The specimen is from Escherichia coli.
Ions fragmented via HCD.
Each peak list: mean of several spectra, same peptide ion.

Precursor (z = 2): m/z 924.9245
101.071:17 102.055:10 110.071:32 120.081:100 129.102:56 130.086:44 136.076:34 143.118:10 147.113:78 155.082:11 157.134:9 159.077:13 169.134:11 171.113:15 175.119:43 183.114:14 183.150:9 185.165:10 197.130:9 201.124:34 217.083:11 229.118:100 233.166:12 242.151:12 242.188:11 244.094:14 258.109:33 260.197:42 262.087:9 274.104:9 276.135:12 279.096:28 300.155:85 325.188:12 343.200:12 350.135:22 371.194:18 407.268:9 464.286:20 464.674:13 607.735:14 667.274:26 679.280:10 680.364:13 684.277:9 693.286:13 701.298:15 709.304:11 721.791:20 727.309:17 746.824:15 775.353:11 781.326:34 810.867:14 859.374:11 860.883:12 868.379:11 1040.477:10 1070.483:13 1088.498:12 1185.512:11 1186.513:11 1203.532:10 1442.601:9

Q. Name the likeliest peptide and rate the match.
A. IDAAFQDEVAASEGFLK plus a potassium ion in place of a proton (+37.956 Da), site not determined
Chance of being right: 99%

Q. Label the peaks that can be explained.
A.
101.07 Imm-Q
102.06 Imm-E
120.08 Imm-F
129.10 y1-H2O
130.09 y1-NH3
143.12 int. VA-CO
147.11 y1
159.08 int. AS
171.11 int. VA
201.12 a2
217.08 int. SE
229.12 b2
242.15 int. VAA
242.19 y2-H2O
244.09 int. QD
258.11 int. DAA
260.20 y2
274.10 int. SEG
276.14 int. FQ
300.16 b3
343.20 a4
371.19 b4
407.27 y3
464.29 y4
680.36 y6
775.35 y14^2
810.87 y15^2
859.37 y16-H2O^2
868.38 y16^2
1070.48 y10-H2O
1088.50 y10
1185.51 y11-H2O
1186.51 y11-NH3
1203.53 y11
1442.60 b14

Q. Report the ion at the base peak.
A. The ion at m/z 120.081 is Imm-F, corresponding to the immonium ion of phenylalanine.

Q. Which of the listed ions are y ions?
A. y1, y2, y3, y4, y6, y10, y11, y14, y15 and y16.